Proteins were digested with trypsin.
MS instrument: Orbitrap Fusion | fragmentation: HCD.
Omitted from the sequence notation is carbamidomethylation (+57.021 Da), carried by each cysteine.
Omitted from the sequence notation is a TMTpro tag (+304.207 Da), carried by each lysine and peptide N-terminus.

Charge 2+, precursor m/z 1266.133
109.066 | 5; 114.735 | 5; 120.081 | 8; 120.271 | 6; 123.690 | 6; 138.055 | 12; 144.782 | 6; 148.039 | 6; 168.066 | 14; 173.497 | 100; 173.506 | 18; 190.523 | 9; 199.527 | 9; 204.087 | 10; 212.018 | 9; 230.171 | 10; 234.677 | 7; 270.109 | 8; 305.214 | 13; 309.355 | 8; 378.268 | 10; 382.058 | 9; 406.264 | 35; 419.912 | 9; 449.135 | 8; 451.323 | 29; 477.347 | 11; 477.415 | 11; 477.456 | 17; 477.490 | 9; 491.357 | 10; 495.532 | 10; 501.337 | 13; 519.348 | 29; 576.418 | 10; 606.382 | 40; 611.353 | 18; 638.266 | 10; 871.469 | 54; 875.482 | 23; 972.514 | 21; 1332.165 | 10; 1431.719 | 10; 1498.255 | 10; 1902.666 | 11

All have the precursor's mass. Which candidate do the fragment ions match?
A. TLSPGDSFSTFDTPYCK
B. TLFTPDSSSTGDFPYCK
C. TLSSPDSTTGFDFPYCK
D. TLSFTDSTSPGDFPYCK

A, i.e. TLSPGDSFSTFDTPYCK. Ion matches (b and y): 8 for A, 5 for B, 6 for C and 6 for D.

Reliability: firm
Fragment assignments: 120.08 imm(F), 270.11 int(PGD), 305.21 intact tag, 378.27 a1, 406.26 b1, 451.32 y1, 491.36 a2, 501.34 b2-H2O, 519.35 b2, 606.38 b3, 611.35 y2, 871.47 y4, 875.48 b6, 972.51 y5